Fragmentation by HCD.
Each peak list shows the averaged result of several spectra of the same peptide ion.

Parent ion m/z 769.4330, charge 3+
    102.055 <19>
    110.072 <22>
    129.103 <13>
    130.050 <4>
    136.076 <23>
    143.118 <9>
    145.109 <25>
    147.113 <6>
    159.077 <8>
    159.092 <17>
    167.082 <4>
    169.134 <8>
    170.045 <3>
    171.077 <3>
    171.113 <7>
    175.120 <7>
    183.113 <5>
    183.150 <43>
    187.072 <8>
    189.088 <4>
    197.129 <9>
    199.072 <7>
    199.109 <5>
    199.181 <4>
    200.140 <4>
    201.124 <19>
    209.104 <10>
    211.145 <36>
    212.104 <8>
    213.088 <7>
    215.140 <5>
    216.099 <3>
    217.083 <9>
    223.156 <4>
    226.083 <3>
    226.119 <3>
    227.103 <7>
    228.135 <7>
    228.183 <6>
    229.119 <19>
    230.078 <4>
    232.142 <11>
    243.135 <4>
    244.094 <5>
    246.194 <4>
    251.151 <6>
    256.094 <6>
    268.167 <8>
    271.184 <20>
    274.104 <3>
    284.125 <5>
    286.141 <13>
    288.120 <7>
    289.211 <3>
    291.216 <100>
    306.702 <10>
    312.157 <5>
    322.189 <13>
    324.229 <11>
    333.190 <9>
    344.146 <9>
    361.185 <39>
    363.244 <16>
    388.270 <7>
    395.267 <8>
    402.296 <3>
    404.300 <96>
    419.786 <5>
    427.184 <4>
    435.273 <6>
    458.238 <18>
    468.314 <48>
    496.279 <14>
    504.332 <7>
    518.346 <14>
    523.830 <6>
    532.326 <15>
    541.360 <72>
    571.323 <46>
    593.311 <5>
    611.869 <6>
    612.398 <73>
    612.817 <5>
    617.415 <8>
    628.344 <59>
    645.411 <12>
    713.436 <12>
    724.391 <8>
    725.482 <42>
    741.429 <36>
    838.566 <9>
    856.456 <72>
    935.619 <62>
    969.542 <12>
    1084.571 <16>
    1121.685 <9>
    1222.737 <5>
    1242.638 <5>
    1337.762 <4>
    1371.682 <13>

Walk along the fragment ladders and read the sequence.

Precursor record: m/z 769.4330 | charge 3+ | neutral mass 2305.277 Da.

y series from the C-terminal end, starting value H2O + H+ (19.018):
y1 291.216: +272.198 = K(+144.10)
y2 404.300: +113.084 = L/I
y3 541.360: +137.060 = H
y4 612.398: +71.038 = A
y5 725.482: +113.084 = L/I
y6 838.566: +113.084 = L/I
y7 935.619: +97.053 = P
y? 1121.685: +186.066 = possibly W, or A + D, or E + G
y? 1222.737: +101.052 = T
y? 1337.762: +115.025 = D
From the last y ion up to MH+: 968.52 = residues not identified by this step

Stepping through the b ions from the N-terminus, beginning from a proton (1.007):
b1 232.142: +231.135 = S with the terminal +144.10
b2 361.185: +129.043 = E
b3 458.238: +97.053 = P
b4 571.323: +113.085 = L/I
b5 628.344: +57.021 = G
b6 741.429: +113.085 = L/I
b7 856.456: +115.027 = D
b8 969.542: +113.086 = L/I
b9 1084.571: +115.029 = D
b11 1242.638: +158.067 = possibly A + S, or G + T
b12 1371.682: +129.044 = E

Across the two ladders, b 1242.638 to the complement of y 1121.685: 57.03 = G

The match is [iTRAQ4plex]-SEPLGLDLDTGEPIIAHLK[iTRAQ4plex] (calculated mass 2305.277 Da). The steps do not tell L from I, so the letters chosen there are not shown by the ladders.

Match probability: 99%
Ions assigned: 102.06 is imm E, 110.07 is imm H, 143.12 is internal LG-CO, 145.11 is intact tag, 159.08 is internal TG, 171.11 is internal LG, 183.15 is internal PL-CO, 187.07 is internal GE, 189.09 is internal DT-CO, 199.07 is internal DT-H2O, 199.11 is internal EP-CO, 201.12 is internal LD-CO, 209.10 is internal AH, 211.15 is internal PL, 217.08 is internal DT, 223.16 is internal HL-CO, 227.10 is internal EP, 229.12 is internal LD, 232.14 is b1, 251.15 is internal HL, 256.09 is internal DTG-H2O, 268.17 is internal PLG, 271.18 is y3++, 274.10 is internal DTG, 284.13 is internal GEP, 286.14 is internal GLD, 288.12 is internal TGE, 291.22 is y1, 306.70 is y4++, 322.19 is internal IAH, 324.23 is internal PII, 333.19 is a2, 344.15 is internal DLD, 361.19 is b2, 363.24 is y5++, 395.27 is internal PIIA, 404.30 is y2, 419.79 is y6++, 435.27 is internal IIAH, 458.24 is b3, 468.31 is y7++, 496.28 is internal PLGLD, 523.83 is y8-H2O++, 532.33 is internal PIIAH, 541.36 is y3, 571.32 is b4, 611.87 is y10++, 612.40 is y4, 628.34 is b5, 645.41 is internal PIIAHL, 713.44 is a6, 725.48 is y5, 741.43 is b6, 838.57 is y6, 856.46 is b7, 935.62 is y7, 969.54 is b8, 1084.57 is b9, 1121.69 is y9, 1222.74 is y10, 1242.64 is b11, 1337.76 is y11, 1371.68 is b12